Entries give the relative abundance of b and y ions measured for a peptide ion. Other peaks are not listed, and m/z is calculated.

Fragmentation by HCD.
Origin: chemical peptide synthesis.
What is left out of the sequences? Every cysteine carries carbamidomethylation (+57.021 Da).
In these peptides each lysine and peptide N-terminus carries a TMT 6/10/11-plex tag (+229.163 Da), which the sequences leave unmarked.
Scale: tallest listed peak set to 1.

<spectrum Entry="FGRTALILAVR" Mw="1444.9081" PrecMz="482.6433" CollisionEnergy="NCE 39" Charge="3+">
<mass>175.119 229.658 274.187 295.684 345.224 346.208 377.239 381.727 434.260 438.269 458.309 494.811 506.835 535.346 551.353 571.393 586.871 636.406 684.477 755.514 856.561 875.530 988.614 1101.698 1172.735</mass>
<i>1.00 0.01 0.08 0.25 0.27 0.06 0.07 0.07 0.09 0.26 0.66 0.68 0.02 0.06 0.84 0.49 0.69 0.18 0.23 0.17 0.15 0.05 0.06 0.02 0.02</i>
<label>"y1" "y4++" "y2" "b3++" "y3" "b4++" "b1" "b5++" "b2" "b6++" "y4" "b7++" "y9++" "y10++" "b8++" "y5" "b9++" "b10++" "y6" "y7" "y8" "b6" "b7" "b8" "b9"</label>
</spectrum>

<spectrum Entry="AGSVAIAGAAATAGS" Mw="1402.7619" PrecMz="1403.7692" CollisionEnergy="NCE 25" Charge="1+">
<mass>301.207 358.229 445.261 544.329 615.366 728.450 789.410 799.488 856.509 927.546 998.583 1069.620 1170.668 1241.705 1298.727</mass>
<i>0.05 0.04 0.07 0.29 0.47 1.00 0.04 0.87 0.31 0.74 0.88 0.86 0.66 0.37 0.23</i>
<label>"b1" "b2" "b3" "b4" "b5" "b6" "y10" "b7" "b8" "b9" "b10" "b11" "b12" "b13" "b14"</label>
</spectrum>

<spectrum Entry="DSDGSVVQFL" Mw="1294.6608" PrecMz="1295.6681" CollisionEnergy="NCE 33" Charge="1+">
<mass>279.170 345.197 407.229 432.229 547.256 604.278 691.310 790.378 889.446 1017.505 1164.573</mass>
<i>0.02 0.23 0.01 0.11 0.96 0.15 0.86 1.00 0.86 0.72 0.22</i>
<label>"y2" "b1" "y3" "b2" "b3" "b4" "b5" "b6" "b7" "b8" "b9"</label>
</spectrum>

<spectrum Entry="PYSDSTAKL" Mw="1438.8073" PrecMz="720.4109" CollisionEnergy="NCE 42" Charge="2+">
<mass>327.223 489.360 490.286 560.397 577.318 654.864 661.445 692.345 748.477 779.377 863.504 880.425 950.536 951.462 1113.599</mass>
<i>0.07 0.47 0.37 0.35 0.25 0.11 0.21 1.00 0.57 0.23 0.13 0.24 0.20 0.24 0.10</i>
<label>"b1" "y2" "b2" "y3" "b3" "b8++" "y4" "b4" "y5" "b5" "y6" "b6" "y7" "b7" "y8"</label>
</spectrum>

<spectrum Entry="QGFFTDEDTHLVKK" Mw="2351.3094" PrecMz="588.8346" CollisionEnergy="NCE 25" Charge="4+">
<mass>120.081 358.229 361.587 367.270 376.276 395.269 415.250 416.805 433.611 473.347 476.626 514.968 541.876 548.650 562.319 592.400 597.673 649.913 659.688 665.703 704.323 709.387 714.435 760.865 771.948 810.435 822.472 896.006 925.462 1054.504 1169.531 1270.579</mass>
<i>0.14 0.07 0.48 0.17 0.10 1.00 0.03 0.73 0.19 0.97 0.81 0.12 0.61 0.13 0.29 0.22 0.08 0.27 0.07 0.09 0.38 0.24 0.14 0.23 0.20 0.13 0.16 0.03 0.44 0.10 0.37 0.16</i>
<label>"imm(F)" "b1" "y5+++" "y2++" "y1" "y6+++" "b2" "y3++" "y7+++" "y4++" "y8+++" "y9+++" "y5++" "y10+++" "b3" "y6++" "y11+++" "y7++" "b13+++" "y13+++" "b10++" "b4" "y8++" "b11++" "y9++" "b5" "y10++" "y11++" "b6" "b7" "b8" "b9"</label>
</spectrum>

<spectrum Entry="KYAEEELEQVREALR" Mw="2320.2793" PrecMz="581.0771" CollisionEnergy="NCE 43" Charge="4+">
<mass>175.119 288.203 294.218 322.696 359.240 372.230 375.749 411.268 436.259 475.789 488.283 500.780 540.310 557.322 587.428 604.832 612.009 621.844 644.384 655.023 661.374 678.702 686.365 716.396 725.895 750.886 786.405 789.924 821.529 839.459 867.936 871.511 950.571 982.030 1079.614 1208.656</mass>
<i>1.00 0.09 0.22 0.03 0.29 0.05 0.17 0.23 0.24 0.46 0.25 0.04 0.63 0.19 0.04 0.99 0.07 0.09 0.02 0.10 0.25 0.06 0.11 0.08 0.17 0.05 0.08 0.05 0.01 0.02 0.08 0.02 0.01 0.03 0.02 0.03</i>
<label>"y1" "y2" "b1++" "y5++" "y3" "y6++" "b2++" "b3++" "y7++" "b4++" "y4" "y8++" "b5++" "y9++" "b1" "b6++" "b11+++" "y10++" "y5" "b12+++" "b7++" "b13+++" "y11++" "b14+++" "b8++" "y12++" "y13++" "b9++" "b3" "b10++" "y14++" "y7" "b4" "b12++" "b5" "b6"</label>
</spectrum>